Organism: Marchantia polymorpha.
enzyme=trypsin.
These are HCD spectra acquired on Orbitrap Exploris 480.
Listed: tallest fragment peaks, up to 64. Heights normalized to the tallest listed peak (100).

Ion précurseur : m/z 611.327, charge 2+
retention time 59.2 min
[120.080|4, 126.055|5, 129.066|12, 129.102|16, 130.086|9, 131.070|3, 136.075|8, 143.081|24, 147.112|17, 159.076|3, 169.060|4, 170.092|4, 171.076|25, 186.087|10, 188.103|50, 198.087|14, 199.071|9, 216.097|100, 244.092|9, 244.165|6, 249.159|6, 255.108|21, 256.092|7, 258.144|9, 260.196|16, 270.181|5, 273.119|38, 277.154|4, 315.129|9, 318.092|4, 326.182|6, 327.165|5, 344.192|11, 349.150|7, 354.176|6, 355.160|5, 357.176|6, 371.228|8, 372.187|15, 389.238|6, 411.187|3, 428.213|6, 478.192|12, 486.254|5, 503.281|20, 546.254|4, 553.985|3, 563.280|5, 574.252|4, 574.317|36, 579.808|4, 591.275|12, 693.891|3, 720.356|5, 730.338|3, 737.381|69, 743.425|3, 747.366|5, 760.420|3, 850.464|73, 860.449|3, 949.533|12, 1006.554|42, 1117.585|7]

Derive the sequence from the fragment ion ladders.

The precursor has m/z 611.327 and charge 2+, which gives a neutral mass of 1220.639 Da.

In the y series, reading runs from the C-terminus and begins at water plus a proton (19.018):
y1 147.112: +128.094 = K
y2 260.196: +113.084 = L/I
y3 389.238: +129.042 = E
y4 503.281: +114.043 = N
y5 574.317: +71.036 = A
y6 737.381: +163.064 = Y
y7 850.464: +113.083 = L/I
y8 949.533: +99.069 = V
y9 1006.554: +57.021 = G
Delta mass, final y ion to intact peptide (MH+): 215.09 = a gap that fits N + T, or Q + S (order open)

b ions: N-terminus first, starting mass one proton (1.007):
b2 216.097: +215.090 = a gap that fits N + T, or Q + S (order open)
b3 273.119: +57.022 = G
b4 372.187: +99.068 = V

These singly charged ions give only part of the sequence: {215.090}GVLYANELK. Leu and Ile weigh the same, so both are written L.

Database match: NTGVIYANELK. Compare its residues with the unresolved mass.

Gap 215.090 -> NT (215.091)
The peptide's calculated mass is 1220.640 Da.

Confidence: 99%
Explained peaks: 147.112 y1; 260.196 y2; 389.238 y3; 503.281 y4; 574.317 y5; 737.381 y6; 850.464 y7; 949.533 y8; 1006.554 y9; 216.097 b2; 273.119 b3; 372.187 b4; 129.102 y1-H2O; 130.086 y1-NH3; 371.228 y3-H2O; 486.254 y4-NH3; 720.356 y6-NH3; 198.087 b2-H2O; 199.071 b2-NH3; 255.108 b3-H2O; 256.092 b3-NH3; 354.176 b4-H2O; 355.160 b4-NH3; 188.103 a2; 344.192 a4; 159.076 internal TG; 186.087 internal AN; 244.092 internal NE; 249.159 internal IY-CO; 258.144 internal TGV; 270.181 internal GVI; 277.154 internal IY; 315.129 internal ANE; 349.150 internal YAN; 357.176 internal NEL; 428.213 internal ANEL; 478.192 internal YANE; 136.075 imm. Y